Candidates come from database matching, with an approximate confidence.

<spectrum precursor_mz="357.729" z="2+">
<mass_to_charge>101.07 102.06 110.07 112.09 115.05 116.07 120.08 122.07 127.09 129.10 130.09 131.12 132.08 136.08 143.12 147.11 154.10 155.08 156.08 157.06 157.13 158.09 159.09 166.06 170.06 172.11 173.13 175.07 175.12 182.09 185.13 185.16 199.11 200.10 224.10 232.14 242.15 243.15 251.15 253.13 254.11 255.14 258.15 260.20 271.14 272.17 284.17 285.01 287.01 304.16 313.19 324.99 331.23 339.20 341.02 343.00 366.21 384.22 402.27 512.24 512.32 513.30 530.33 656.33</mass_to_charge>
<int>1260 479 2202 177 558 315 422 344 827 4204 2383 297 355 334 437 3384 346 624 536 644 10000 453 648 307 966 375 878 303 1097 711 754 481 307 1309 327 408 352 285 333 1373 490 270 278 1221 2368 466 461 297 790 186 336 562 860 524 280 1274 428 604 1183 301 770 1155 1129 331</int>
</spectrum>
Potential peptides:
- AIQAAIK: 0.50
- ALQAALK: 0.50
Leucine and isoleucine cannot be told apart here.
Observed mass: 713.443 Da
What each peak is for the leading candidate:
- 101.07: imm(Q)
- 129.10: y1-H2O
- 130.09: y1-NH3
- 147.11: y1
- 157.13: a2
- 172.11: internal QA-CO
- 185.13: b2
- 200.10: internal QA
- 242.15: internal IQ
- 260.20: y2
- 271.14: internal QAA
- 313.19: b3
- 331.23: y3
- 366.21: b4-H2O
- 384.22: b4
- 402.27: y4
- 513.30: y5-NH3
- 530.33: y5

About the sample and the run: This one is from Rattus norvegicus. Recorded for this sample: method: nanoLC-MS/MS, data-dependent acquisition, label-free. For digestion, trypsin was used.